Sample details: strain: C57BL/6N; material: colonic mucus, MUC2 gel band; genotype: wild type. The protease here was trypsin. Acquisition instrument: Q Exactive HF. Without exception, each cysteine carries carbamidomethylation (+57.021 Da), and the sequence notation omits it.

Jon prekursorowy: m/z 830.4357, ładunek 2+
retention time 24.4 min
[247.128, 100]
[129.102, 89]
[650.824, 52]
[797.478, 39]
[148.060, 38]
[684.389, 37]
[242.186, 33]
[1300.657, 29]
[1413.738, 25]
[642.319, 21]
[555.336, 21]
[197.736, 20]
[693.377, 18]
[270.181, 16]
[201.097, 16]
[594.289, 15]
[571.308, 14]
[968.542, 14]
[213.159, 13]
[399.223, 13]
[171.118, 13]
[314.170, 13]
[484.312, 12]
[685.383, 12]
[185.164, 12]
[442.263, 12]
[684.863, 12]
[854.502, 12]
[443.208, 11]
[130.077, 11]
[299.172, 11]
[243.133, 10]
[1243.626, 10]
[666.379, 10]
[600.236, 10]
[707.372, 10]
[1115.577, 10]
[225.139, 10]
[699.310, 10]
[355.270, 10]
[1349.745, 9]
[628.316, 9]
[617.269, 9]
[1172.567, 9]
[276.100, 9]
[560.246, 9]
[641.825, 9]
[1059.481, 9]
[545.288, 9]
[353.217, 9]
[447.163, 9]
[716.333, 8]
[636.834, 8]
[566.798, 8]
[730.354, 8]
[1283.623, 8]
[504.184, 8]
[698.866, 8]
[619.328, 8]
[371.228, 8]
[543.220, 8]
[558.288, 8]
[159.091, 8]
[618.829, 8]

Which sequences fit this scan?
LKLEAELGNM[Oxidation]QGLVE
Posterior probability: 98%

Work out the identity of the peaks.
{"148.060": "y1+", "185.164": "internal LV-CO", "213.159": "internal LV", "242.186": "b2+", "243.133": "internal LE", "247.128": "y2+", "270.181": "internal GLV", "276.100": "internal M[Oxidation]Q", "299.172": "internal QGL", "314.170": "internal LEA", "353.217": "internal KLE-H2O", "355.270": "b3+", "371.228": "internal KLE", "399.223": "y4-H2O+", "442.263": "internal KLEA", "447.163": "internal GNM[Oxidation]Q", "484.312": "b4+", "545.288": "y5+", "558.288": "b10++", "641.825": "b12-H2O++", "642.319": "b12-NH3++", "650.824": "b12++", "666.379": "b6-H2O+", "684.389": "b6+", "698.866": "b13-NH3++", "707.372": "b13++", "797.478": "b7+", "854.502": "b8+", "968.542": "b9+", "1115.577": "b10+", "1243.626": "b11+", "1283.623": "b12-NH3+", "1300.657": "b12+", "1349.745": "b13-CH4SO+", "1413.738": "b13+"}